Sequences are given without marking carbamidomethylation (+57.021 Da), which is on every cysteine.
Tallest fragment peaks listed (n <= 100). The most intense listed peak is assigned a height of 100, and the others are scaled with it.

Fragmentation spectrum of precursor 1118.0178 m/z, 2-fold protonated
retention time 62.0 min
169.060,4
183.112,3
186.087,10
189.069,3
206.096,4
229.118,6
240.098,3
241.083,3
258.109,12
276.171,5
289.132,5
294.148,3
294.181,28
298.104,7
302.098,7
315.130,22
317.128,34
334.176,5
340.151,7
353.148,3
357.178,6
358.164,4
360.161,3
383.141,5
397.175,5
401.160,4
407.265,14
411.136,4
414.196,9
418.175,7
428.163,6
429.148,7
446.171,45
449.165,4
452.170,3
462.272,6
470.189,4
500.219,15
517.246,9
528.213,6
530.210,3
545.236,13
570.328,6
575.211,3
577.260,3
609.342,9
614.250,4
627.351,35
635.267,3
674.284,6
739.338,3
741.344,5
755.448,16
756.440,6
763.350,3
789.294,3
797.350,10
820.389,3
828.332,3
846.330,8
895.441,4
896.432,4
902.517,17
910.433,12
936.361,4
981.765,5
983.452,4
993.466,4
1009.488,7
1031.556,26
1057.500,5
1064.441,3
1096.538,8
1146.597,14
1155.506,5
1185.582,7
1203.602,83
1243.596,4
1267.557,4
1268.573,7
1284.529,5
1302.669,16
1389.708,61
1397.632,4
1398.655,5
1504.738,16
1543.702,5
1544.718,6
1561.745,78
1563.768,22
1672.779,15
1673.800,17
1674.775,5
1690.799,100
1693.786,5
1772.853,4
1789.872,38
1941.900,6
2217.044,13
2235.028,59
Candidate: MGQEVEGDSVGDEFKGYIFK
Match confidence: near certain, 99%
Other possibilities: none in contention
PTMs: none | Calculated mass: 2234.0201 Da | Intensity explained: 75% | Bonds covered: 17 of 19 | Source protein: Small ribosomal subunit protein eS6 (RPS6A, A0A1D8PL99) | Position in protein: 32-51 | Stretches of unproven order: M1-G2, F19-K20
Fragment assignments: 186.087 [int(GQ)], 189.069 [b2], 229.118 [int(EV)], 240.098 [int(QE-H2O)], 258.109 [int(QE)], 276.171 [y2-H2O], 289.132 [a3], 294.181 [y2], 302.098 [int(EGD)], 315.130 [int(GQE)], 317.128 [b3], 334.176 [int(GYI)], 340.151 [int(EVE-H2O)], 357.178 [int(QEV)], 358.164 [int(EVE)], 407.265 [y3], 414.196 [int(GQEV)], 418.175 [a4], 428.163 [b4-H2O], 429.148 [b4-NH3], 446.171 [b4], 449.165 [int(GDEF)], 462.272 [int(KGYI)], 517.246 [a5], 528.213 [b5-NH3], 545.236 [b5], 570.328 [y4], 627.351 [y5], 674.284 [b6], 755.448 [y6], 828.332 [b8-H2O], 846.330 [b8], 895.441 [y16++], 902.517 [y7], 1031.556 [y8], 1146.597 [y9], 1185.582 [y10-H2O], 1203.602 [y10], 1302.669 [y11], 1389.708 [y12], 1504.738 [y13], 1544.718 [y14-NH3], 1561.745 [y14], 1672.779 [y15-H2O], 1690.799 [y15], 1772.853 [y16-NH3], 1789.872 [y16], 2235.028 [precursor]

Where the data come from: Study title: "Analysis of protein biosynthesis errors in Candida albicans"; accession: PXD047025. Species sampled: Candida albicans. Glass-bead lysis, then 12% SDS-PAGE with 8 gel fractions per lane and in-gel tryptic digestion. C18 nanoLC with a 92 min gradient on a Q Exactive, DDA top-10 HCD. Reinjections used exclusion lists of the most abundant peptides. Conditions of this sample: strain: T0; genotype: wild type; material: cells; medium: YPD; time: exponential phase (OD 1.0-1.5). Digestion of the proteins employed trypsin. Mass spectrometer used: Q Exactive.